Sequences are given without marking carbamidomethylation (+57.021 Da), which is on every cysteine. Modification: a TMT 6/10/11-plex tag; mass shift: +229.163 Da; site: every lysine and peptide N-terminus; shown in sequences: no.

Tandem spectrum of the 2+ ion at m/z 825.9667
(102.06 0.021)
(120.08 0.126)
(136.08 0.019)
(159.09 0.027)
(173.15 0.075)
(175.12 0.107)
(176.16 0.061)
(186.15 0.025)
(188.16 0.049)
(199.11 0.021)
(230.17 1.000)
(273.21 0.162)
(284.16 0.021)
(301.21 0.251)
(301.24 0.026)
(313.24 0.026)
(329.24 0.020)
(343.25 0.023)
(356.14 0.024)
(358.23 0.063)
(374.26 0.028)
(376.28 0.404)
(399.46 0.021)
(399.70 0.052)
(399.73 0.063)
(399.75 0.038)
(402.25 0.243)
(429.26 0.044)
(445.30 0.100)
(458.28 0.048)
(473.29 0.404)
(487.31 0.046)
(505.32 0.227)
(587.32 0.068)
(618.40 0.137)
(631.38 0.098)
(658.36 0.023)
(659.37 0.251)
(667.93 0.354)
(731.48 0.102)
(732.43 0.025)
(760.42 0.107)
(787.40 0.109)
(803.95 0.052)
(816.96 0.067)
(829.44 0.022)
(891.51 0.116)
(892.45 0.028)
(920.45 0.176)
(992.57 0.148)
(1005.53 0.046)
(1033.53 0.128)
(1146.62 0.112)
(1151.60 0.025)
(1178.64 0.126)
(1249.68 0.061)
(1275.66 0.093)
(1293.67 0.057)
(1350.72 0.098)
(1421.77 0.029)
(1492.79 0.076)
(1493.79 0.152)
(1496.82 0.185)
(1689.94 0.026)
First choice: ATAWTCLLEK
How sure: 99%
Calculated monoisotopic mass: 1649.9217 Da; Precursor error: -1.7 ppm; Explained intensity: 69%; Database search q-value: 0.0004
Fragment assignments:
(102.06 0.021) "immonium E"
(120.08 0.126) "?"
(136.08 0.019) "?"
(159.09 0.027) "immonium W"
(173.15 0.075) "?"
(175.12 0.107) "?"
(176.16 0.061) "?"
(186.15 0.025) "?"
(188.16 0.049) "?"
(199.11 0.021) "?"
(230.17 1.000) "whole tag"
(273.21 0.162) "a1"
(284.16 0.021) "?"
(301.21 0.251) "b1"
(301.24 0.026) "?"
(313.24 0.026) "?"
(329.24 0.020) "?"
(343.25 0.023) "?"
(356.14 0.024) "?"
(358.23 0.063) "?"
(374.26 0.028) "a2"
(376.28 0.404) "y1"
(399.46 0.021) "?"
(399.70 0.052) "?"
(399.73 0.063) "?"
(399.75 0.038) "?"
(402.25 0.243) "b2"
(429.26 0.044) "?"
(445.30 0.100) "a3"
(458.28 0.048) "?"
(473.29 0.404) "b3"
(487.31 0.046) "y2-H2O"
(505.32 0.227) "y2"
(587.32 0.068) "?"
(618.40 0.137) "y3"
(631.38 0.098) "a4"
(658.36 0.023) "?"
(659.37 0.251) "b4"
(667.93 0.354) "?"
(731.48 0.102) "y4"
(732.43 0.025) "a5"
(760.42 0.107) "b5"
(787.40 0.109) "?"
(803.95 0.052) "?"
(816.96 0.067) "precursor-H2O++"
(829.44 0.022) "?"
(891.51 0.116) "y5"
(892.45 0.028) "a6"
(920.45 0.176) "b6"
(992.57 0.148) "y6"
(1005.53 0.046) "a7"
(1033.53 0.128) "b7"
(1146.62 0.112) "b8"
(1151.60 0.025) "?"
(1178.64 0.126) "y7"
(1249.68 0.061) "y8"
(1275.66 0.093) "b9"
(1293.67 0.057) "?"
(1350.72 0.098) "y9"
(1421.77 0.029) "?"
(1492.79 0.076) "?"
(1493.79 0.152) "?"
(1496.82 0.185) "?"
(1689.94 0.026) "?"

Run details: Sample origin: Rattus norvegicus. Proteins were proteolysed with trypsin. Setup: Q Exactive, HCD.